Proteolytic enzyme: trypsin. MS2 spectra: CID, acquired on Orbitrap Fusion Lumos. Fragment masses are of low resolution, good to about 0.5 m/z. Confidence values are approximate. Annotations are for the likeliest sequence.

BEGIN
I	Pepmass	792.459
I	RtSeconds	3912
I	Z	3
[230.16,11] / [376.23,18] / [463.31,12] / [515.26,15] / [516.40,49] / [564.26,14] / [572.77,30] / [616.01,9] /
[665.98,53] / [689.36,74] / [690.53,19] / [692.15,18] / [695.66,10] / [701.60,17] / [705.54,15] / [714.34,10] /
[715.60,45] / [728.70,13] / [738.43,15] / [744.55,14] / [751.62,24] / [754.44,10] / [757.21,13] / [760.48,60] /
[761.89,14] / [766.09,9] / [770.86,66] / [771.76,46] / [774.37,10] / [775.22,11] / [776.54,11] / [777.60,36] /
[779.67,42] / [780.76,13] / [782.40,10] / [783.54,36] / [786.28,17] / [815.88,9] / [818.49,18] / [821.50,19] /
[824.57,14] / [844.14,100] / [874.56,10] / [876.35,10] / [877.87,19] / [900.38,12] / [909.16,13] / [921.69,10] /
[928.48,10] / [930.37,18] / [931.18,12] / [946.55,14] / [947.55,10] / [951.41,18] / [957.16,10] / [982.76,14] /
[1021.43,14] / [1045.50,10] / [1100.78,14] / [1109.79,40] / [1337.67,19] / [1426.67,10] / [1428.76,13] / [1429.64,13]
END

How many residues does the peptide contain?
Its length is 14 residues.

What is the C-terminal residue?
The residue is lysine (K).

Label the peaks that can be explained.
376.23 is y(1), 463.31 is y(2), 689.36 is y(4), 818.49 is y(5), 946.55 is y(6), 1045.50 is y(7), 909.16 is y(11)²⁺, 516.40 is b(5)²⁺, 572.77 is b(6)²⁺, 665.98 is b(7)²⁺, 1429.64 is b(8), 715.60 is b(8)²⁺, 779.67 is b(9)²⁺, 844.14 is b(10)²⁺, 957.16 is b(12)²⁺, 928.48 is y(6)-H2O, 690.53 is y(4) M+1, 947.55 is y(6) M+1

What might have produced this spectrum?
[TMT6plex]-VTEK[TMT6plex]DIWVQEPESK[TMT6plex] - 99%

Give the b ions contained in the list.
b5, b6, b7, b8, b9, b10 and b12.